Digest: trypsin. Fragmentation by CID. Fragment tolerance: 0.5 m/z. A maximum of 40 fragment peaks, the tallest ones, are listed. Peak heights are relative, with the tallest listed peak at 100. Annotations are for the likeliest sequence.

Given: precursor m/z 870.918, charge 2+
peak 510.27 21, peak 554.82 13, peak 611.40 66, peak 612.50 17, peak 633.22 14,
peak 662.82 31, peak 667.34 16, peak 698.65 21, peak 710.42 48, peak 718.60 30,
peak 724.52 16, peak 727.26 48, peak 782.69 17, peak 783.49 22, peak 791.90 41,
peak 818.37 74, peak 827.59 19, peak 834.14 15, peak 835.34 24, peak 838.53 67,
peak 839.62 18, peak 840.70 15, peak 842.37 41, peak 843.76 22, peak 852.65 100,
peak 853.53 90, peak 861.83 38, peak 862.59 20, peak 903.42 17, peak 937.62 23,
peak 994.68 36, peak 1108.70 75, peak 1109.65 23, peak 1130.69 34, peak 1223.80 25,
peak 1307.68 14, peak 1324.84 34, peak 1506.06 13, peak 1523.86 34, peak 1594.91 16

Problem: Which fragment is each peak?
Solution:
m/z 510.27: y(4)
m/z 611.40: y(5)
m/z 710.42: y(6)
m/z 838.53: y(7)
m/z 937.62: y(8)
m/z 994.68: y(9)
m/z 1108.70: y(10)
m/z 554.82: y(10)++
m/z 1223.80: y(11)
m/z 1324.84: y(12)
m/z 662.82: y(12)++
m/z 727.26: y(13)++
m/z 791.90: y(14)++
m/z 827.59: y(15)++
m/z 633.22: b(6)
m/z 903.42: b(9)
m/z 1130.69: b(11)
m/z 1523.86: b(14)
m/z 1594.91: b(15)
m/z 1307.68: y(12)-NH3
m/z 718.60: y(13)-H2O++
m/z 861.83: prec-H2O++
m/z 612.50: y(5) isotope
m/z 839.62: y(7) isotope
m/z 1109.65: y(10) isotope

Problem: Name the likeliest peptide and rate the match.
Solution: SAEETDNGVKVTYEAK
Confidence: high, 99%
Other contenders: none close

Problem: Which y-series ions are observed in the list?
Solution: y4, y5, y6, y7, y8, y9, y10, y11, y12, y13, y14 and y15.

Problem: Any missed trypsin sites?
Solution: The peptide has 1, after K10.